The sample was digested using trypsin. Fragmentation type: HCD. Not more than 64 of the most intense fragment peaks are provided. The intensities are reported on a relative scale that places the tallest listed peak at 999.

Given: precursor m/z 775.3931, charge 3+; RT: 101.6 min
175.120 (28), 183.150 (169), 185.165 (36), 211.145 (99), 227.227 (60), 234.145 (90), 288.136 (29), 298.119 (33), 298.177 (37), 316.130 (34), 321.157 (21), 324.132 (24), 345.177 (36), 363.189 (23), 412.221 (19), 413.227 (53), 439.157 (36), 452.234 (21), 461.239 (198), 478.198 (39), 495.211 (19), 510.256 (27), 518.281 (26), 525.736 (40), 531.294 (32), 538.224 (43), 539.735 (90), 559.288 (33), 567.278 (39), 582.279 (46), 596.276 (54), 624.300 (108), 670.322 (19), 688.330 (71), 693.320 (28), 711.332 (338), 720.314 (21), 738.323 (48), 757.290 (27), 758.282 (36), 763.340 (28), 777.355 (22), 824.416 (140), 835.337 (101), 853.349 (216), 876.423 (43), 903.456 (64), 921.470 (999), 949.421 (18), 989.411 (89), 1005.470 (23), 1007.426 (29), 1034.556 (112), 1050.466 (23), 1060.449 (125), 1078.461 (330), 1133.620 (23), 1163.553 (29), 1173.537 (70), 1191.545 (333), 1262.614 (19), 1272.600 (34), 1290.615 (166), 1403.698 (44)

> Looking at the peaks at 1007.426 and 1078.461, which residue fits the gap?
Gap 71.035: alanine (A), residue mass 71.037.

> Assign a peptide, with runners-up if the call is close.
EWVDAHDPGALVIPLSGGFESK [99%]

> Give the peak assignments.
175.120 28 unknown
183.150 169 int. IP-CO
185.165 36 unknown
211.145 99 int. IP
227.227 60 unknown
234.145 90 y2+
288.136 29 a2+
298.119 33 b2-H2O+
298.177 37 int. PLS
316.130 34 b2+
321.157 21 unknown
324.132 24 int. DAH
345.177 36 y3-H2O+
363.189 23 y3+
412.221 19 int. PLSGG
413.227 53 unknown
439.157 36 int. DAHD
452.234 21 y9-H2O++
461.239 198 y9++
478.198 39 unknown
495.211 19 b9-H2O++
510.256 27 y4+
518.281 26 unknown
525.736 40 unknown
531.294 32 unknown
538.224 43 unknown
539.735 90 b10++
559.288 33 int. PLSGGF
567.278 39 y5+
582.279 46 unknown
596.276 54 b11++
624.300 108 y6+
670.322 19 unknown
688.330 71 unknown
693.320 28 y7-H2O+
711.332 338 y7+
720.314 21 b6-H2O+
738.323 48 b6+
757.290 27 unknown
758.282 36 unknown
763.340 28 unknown
777.355 22 unknown
824.416 140 y8+
835.337 101 b7-H2O+
853.349 216 b7+
876.423 43 unknown
903.456 64 y9-H2O+
921.470 999 y9+
949.421 18 unknown
989.411 89 b9-H2O+
1005.470 23 unknown
1007.426 29 b9+
1034.556 112 y10+
1050.466 23 a10+
1060.449 125 b10-H2O+
1078.461 330 b10+
1133.620 23 y11+
1163.553 29 a11+
1173.537 70 b11-H2O+
1191.545 333 b11+
1262.614 19 a12+
1272.600 34 b12-H2O+
1290.615 166 b12+
1403.698 44 b13+

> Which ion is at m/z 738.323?
Ion: b6+. m/z: 738.323. Corresponds to the first 6 residues (EWVDAH), charge 1+.

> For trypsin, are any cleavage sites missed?
Count: 0.

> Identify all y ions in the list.
y2, y3, y4, y5, y6, y7, y8, y9, y10 and y11.